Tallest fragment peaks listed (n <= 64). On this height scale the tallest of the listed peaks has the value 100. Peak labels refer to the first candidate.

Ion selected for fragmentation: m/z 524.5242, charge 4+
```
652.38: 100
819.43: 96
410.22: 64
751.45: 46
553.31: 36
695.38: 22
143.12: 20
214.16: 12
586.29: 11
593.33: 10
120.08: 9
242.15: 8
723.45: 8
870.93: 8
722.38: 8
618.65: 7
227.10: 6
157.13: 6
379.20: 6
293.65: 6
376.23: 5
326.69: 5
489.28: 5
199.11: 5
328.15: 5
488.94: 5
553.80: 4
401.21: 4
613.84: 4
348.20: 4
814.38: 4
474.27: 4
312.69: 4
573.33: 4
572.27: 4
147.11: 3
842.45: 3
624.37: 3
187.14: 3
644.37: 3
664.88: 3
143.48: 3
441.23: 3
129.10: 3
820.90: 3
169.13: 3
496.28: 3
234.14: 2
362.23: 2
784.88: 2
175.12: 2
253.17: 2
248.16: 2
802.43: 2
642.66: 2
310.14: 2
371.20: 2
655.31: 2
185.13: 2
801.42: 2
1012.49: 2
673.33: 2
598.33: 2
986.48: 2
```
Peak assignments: [(147.11, "y1"), (234.14, "y2"), (371.20, "y3"), (598.33, "y5"), (695.38, "y6"), (348.20, "y6++"), (842.45, "y7"), (784.88, "y13++"), (870.93, "y15++"), (618.65, "y16+++"), (242.15, "b2"), (553.80, "b10++"), (129.10, "y1-H2O"), (143.12, "a1"), (214.16, "a2"), (120.08, "Imm-F")]
Candidate sequences: {"(cam)-LALTASHINQM(ox)FPNIHSK": "moderate"}

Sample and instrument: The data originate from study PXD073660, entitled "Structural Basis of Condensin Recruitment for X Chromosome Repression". Species of origin: Caenorhabditis elegans. Recorded for this sample: treatment: BS3 cross-linking; dose: 0.5 mM BS3; extract: in-gel trypsin digest of cross-linked bands. The digest was prepared with trypsin. Spectra from Orbitrap Ascend.